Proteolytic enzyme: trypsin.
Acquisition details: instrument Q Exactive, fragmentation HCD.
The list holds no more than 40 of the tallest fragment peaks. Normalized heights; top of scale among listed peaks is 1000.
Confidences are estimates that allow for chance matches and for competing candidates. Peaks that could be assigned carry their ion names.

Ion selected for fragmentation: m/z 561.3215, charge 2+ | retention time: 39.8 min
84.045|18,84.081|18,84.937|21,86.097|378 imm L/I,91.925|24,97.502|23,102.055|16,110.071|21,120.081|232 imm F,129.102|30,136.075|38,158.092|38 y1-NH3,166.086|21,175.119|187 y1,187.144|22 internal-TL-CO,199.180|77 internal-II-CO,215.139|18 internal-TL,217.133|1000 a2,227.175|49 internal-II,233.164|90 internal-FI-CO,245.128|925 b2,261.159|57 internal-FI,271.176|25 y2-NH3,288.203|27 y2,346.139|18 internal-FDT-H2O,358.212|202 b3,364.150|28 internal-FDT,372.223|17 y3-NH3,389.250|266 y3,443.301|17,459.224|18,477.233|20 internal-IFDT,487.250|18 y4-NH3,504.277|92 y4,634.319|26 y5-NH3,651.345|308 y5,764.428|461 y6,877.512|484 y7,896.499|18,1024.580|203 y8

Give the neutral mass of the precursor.
It comes to 1120.628 Da, via (m/z − 1.00728) × 2.

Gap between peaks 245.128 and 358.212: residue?
Observed 113.084, residue mass 113.084, matched to leucine or isoleucine (L/I).

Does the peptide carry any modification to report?
No, none to report.

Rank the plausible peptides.
PFIIFDTLR
Confidence in the match: firm

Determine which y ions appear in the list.
y1, y2, y3, y4, y5, y6, y7 and y8.

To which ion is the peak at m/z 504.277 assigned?
m/z 504.277 = y4; the last 4 residues (DTLR), charge 1+.